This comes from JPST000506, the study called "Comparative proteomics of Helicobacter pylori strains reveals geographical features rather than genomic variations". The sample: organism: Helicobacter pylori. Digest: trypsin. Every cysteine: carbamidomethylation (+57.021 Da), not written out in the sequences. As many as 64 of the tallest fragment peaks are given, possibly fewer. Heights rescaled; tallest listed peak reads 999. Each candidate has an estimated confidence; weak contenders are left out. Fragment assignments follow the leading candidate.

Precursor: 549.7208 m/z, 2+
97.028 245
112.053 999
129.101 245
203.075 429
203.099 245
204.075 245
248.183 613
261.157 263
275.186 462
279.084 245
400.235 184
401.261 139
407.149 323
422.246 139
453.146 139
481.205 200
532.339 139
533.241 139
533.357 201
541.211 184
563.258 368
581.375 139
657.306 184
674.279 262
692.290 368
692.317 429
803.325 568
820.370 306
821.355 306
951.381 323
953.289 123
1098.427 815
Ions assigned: {"129.101": "y1-H2O", "261.157": "y2", "279.084": "b2", "407.149": "b3", "541.211": "p-NH3^2", "563.258": "y5", "674.279": "y6-H2O", "692.290": "y6", "803.325": "y7-NH3", "820.370": "y7"}
Sequence: M[Oxidation]MQEACANK
Posterior probability: 0.55
Could also be: MM[Oxidation]QEACANK 0.40
Observed mass: 1097.427 Da